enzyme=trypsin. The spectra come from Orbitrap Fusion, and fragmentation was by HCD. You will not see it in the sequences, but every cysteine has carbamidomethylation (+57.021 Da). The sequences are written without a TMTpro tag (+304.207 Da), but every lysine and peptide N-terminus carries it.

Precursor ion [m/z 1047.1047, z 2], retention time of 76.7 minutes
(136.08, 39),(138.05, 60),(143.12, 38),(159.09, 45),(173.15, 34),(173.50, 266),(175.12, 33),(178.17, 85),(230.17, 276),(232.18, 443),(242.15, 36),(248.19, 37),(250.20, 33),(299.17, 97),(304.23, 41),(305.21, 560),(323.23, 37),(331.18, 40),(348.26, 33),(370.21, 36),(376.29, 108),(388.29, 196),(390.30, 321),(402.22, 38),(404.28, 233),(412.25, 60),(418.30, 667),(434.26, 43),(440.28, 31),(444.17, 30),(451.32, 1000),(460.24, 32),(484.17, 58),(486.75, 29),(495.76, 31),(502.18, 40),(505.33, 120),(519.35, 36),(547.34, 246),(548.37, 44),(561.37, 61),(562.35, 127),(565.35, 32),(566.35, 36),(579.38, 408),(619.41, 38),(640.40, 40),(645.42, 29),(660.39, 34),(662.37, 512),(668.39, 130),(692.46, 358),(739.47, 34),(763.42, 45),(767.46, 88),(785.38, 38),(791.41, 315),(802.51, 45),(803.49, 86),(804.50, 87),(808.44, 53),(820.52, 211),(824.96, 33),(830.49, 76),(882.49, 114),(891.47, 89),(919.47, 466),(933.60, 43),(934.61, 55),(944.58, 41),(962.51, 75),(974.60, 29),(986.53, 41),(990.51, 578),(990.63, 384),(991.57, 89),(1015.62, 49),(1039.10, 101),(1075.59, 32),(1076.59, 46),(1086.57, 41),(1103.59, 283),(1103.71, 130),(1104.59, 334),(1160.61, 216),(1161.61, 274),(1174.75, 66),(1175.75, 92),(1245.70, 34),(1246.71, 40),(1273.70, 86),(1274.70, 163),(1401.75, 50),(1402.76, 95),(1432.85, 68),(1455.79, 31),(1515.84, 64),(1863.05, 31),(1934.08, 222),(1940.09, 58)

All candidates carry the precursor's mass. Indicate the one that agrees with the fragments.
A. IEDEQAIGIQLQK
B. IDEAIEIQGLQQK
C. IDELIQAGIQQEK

Option A. Compare the matched b and y ions: 18 for A, 6 for B and 3 for C.

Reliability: confident
Peak identities:
451.32	y1
579.38	y2
692.46	y3
820.52	y4
933.60	y5
990.63	y6
1103.71	y7
1174.75	y8
418.30	b1
547.34	b2
662.37	b3
791.41	b4
919.47	b5
990.51	b6
1103.59	b7
1160.61	b8
1273.70	b9
1401.75	b10
561.37	y2-H2O
562.35	y2-NH3
802.51	y4-H2O
803.49	y4-NH3
1086.57	b7-NH3
390.30	a1
519.35	a2
763.42	a4
891.47	a5
962.51	a6
1075.59	a7
1245.70	a9
242.15	internal IQ
299.17	internal GIQ
370.21	internal QLQ
412.25	internal IGIQ
444.17	internal DEQA
502.18	internal EDEQ
305.21	whole tag
804.50	y4-NH3 isotope
1104.59	b7 isotope
1161.61	b8 isotope
1175.75	y8 isotope
1246.71	a9 isotope